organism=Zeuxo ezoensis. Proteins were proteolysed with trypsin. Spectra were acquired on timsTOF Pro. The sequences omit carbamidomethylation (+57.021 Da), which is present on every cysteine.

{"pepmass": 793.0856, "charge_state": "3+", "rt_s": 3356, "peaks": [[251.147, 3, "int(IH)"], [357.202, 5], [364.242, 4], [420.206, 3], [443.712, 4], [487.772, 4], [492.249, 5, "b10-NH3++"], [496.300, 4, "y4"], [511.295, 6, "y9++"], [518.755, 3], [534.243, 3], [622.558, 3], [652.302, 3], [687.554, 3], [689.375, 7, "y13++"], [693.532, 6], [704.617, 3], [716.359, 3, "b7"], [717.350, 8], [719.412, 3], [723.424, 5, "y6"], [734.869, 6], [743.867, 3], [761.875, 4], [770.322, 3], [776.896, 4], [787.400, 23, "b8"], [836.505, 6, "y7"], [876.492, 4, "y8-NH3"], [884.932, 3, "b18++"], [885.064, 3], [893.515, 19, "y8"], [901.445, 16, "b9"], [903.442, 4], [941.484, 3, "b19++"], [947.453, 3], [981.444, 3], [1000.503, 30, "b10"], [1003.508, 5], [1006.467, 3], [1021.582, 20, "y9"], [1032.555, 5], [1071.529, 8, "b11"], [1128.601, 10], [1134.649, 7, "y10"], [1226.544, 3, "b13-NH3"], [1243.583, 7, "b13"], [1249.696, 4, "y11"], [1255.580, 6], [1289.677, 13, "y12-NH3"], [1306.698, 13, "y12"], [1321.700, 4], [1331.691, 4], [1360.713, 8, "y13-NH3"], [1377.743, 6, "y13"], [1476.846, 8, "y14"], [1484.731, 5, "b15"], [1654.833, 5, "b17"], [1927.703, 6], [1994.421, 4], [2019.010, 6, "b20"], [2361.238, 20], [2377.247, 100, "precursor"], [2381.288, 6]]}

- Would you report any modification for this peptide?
  No modification to report.

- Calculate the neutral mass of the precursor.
  2376.235 Da = 3 × (m/z − 1.00728).

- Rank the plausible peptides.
  #1 SRITSGNANVAGDIQGLNIHLAR: 99%

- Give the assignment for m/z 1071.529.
  The peak at m/z 1071.529 comes from b11, that is, the first 11 residues (SRITSGNANVA), charge 1+.

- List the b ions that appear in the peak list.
  b7, b8, b9, b10, b11, b13, b15, b17, b18, b19 and b20.